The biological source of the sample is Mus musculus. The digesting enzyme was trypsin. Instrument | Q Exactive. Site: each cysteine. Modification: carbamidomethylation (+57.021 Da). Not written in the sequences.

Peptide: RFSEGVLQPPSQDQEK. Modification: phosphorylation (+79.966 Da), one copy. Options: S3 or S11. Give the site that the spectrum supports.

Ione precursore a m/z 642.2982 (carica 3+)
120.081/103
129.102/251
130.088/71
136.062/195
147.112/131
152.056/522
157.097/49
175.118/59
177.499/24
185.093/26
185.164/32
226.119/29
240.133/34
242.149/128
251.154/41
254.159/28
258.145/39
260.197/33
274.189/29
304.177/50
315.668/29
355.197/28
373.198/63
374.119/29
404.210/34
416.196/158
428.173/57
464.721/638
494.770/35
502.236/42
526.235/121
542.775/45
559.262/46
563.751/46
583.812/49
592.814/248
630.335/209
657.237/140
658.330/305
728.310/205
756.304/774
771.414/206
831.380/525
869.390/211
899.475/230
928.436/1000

RFS(ph)EGVLQPPSQDQEK, modified at S3. ion(s): y8(2+) at 464.721, b6 at 756.304 and y8 at 928.436 | fits: S3 | does not fit: S11.

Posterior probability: 99%
Assignments:
- 120.081: immonium F
- 129.102: y1-H2O
- 130.088: y1-NH3
- 147.112: y1
- 157.097: int. GV
- 185.093: int. PS
- 226.119: int. QP
- 242.149: int. LQ
- 258.145: y2-H2O
- 304.177: b2
- 373.198: b3-H3PO4
- 404.210: y3
- 416.196: y7(2+)
- 428.173: int. PSQD
- 464.721: y8(2+)
- 502.236: b4-H3PO4
- 559.262: b5-H3PO4
- 657.237: b5
- 658.330: b6-H3PO4
- 728.310: a6
- 756.304: b6
- 771.414: b7-H3PO4
- 831.380: y7
- 869.390: b7
- 899.475: b8-H3PO4
- 928.436: y8